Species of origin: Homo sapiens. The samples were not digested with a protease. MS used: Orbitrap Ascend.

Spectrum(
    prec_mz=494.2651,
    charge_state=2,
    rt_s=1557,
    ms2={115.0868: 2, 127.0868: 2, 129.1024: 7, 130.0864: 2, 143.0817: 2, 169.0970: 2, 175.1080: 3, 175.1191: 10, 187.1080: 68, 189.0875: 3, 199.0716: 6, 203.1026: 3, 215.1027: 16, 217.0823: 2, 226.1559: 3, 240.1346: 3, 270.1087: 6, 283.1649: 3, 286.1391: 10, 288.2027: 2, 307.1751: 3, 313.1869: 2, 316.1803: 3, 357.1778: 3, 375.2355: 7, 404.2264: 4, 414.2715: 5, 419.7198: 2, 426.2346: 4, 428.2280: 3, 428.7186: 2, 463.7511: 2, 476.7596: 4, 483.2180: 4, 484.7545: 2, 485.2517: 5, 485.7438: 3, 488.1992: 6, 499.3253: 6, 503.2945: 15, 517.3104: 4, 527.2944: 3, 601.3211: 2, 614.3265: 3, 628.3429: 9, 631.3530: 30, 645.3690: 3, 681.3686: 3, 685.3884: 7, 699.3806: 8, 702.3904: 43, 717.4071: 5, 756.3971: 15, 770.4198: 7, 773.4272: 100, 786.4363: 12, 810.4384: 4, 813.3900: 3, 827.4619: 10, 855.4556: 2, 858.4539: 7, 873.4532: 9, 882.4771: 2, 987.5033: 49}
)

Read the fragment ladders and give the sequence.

Precursor m/z 494.2651 at 2+ works out to 986.516 Da neutral mass.

Series: y; read from: C-terminus; start: water plus a proton (19.018):
y1 175.1191: +156.1013 = R
y2 288.2027: +113.0836 = L/I
y3 375.2355: +87.0328 = S
y4 503.2945: +128.0590 = Q
y5 631.3530: +128.0585 = Q
y6 702.3904: +71.0374 = A
y7 773.4272: +71.0368 = A
Spacing between the final y ion and MH+: 214.10 = possibly D + V

b series (read from the N-terminus; start 1.007, a proton):
b2 215.1027: +214.0954 = possibly D + V
b3 286.1391: +71.0364 = A
b4 357.1778: +71.0387 = A

Partial sequence: <gap 214.0954>AAQQSLR. Each L may be isoleucine.

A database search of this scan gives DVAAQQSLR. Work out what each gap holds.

214.0954 = DV (calculated 214.095)
Whole peptide: calculated 986.515 Da, measured 986.516.

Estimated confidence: confident, 99%
Assignments:
773.4272	y7
187.1080	a2
702.3904	y6
631.3530	y5
215.1027	b2
503.2945	y4
756.3971	y7-NH3
286.1391	b3
175.1191	y1
375.2355	y3
316.1803	y5^2
307.1751	y5-H2O^2
614.3265	y5-NH3
357.1778	b4
143.0817	internal AA
115.0868	internal AA-CO
288.2027	y2